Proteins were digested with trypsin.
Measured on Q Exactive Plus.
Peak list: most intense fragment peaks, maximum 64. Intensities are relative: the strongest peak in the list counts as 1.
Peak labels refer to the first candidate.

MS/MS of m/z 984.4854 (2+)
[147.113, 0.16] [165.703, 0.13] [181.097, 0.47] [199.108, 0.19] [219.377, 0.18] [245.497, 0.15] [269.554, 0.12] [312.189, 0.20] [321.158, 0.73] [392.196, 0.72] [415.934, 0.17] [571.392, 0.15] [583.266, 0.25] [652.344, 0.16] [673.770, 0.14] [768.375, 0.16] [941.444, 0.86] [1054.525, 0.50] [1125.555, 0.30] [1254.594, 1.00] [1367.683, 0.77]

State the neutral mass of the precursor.
That works out to 1966.956 Da: (m/z − 1.00728) × 2.

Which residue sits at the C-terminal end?
The residue is lysine (K).

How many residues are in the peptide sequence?
Length: 18 residues.

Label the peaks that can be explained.
147.11,y1 +K
321.16,y2 +C(+71.04)
392.20,y3 +A
652.34,y5 +FL
941.44,y8 +SSD
1054.53,y9 +L
1125.56,y10 +A
1254.59,y11 +E
1367.68,y12 +L
583.27,b6-H2O
181.10,internal-PT-H2O
199.11,internal-PT
312.19,internal-PTL

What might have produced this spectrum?
DSSPTLLEALSSDFLAC(+71.04)K (probable, 90%)

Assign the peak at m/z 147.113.
The ion observed at m/z 147.113 is y1. It represents the last residue (K), charge 1+.

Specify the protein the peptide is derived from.
E3 ubiquitin-protein ligase TRIM56 (Trim56, A0A0R4J0Q6), residues 5 to 22.

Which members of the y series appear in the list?
y1, y2, y3, y5, y8, y9, y10, y11 and y12.

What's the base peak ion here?
Assignment for m/z 1254.594: y11, i.e. the last 11 residues (EALSSDFLACK), charge 1+.